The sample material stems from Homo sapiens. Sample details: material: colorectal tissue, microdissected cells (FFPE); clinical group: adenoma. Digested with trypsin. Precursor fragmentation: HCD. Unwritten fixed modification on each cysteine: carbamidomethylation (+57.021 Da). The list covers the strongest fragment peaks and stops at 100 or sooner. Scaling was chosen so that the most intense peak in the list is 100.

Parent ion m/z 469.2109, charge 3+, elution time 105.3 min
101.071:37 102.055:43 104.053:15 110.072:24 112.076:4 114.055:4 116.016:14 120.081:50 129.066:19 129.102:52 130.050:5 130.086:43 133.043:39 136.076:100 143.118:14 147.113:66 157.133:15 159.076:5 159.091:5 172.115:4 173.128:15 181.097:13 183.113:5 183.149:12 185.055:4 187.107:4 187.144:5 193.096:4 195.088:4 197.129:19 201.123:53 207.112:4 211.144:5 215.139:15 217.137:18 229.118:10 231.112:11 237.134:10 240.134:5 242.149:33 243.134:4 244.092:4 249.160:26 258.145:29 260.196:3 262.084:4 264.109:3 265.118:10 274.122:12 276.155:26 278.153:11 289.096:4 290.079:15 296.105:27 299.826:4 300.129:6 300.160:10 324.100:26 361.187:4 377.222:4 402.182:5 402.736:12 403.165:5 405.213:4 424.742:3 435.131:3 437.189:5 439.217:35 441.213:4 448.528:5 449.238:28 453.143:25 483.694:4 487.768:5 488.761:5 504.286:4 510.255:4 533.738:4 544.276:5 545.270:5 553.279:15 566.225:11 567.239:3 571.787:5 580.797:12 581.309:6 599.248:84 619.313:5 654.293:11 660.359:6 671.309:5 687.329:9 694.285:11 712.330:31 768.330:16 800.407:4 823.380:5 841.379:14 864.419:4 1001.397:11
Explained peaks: y1+ +K (147.113); y2+ +E (276.155); y3+ +Y (439.217); y4+ +C (599.248); y4++ (300.129); y5+ +L (712.330); y6+ +E (841.379); y7+ +C (1001.397); b2+ +GA (129.066); b3+ +L (242.149); b4+ +Y (405.213); b6+ +CE (694.285); y1-H2O+ (129.102); y1-NH3+ (130.086); y2-H2O+ (258.145); a2+ (101.071); internal CEL (403.165); internal YCE-H2O (435.131); internal YCE (453.143); internal LYCE (566.225); immonium E (102.055); immonium C(cam) (133.043); immonium Y (136.076)
First choice: GALYCELCYEK
ID confidence: very high
Intensity explained: 49%; Protein match: PDZ and LIM domain protein 5 (PDLIM5, Q96HC4); Organism: Homo sapiens; Observed mass: 1404.611 Da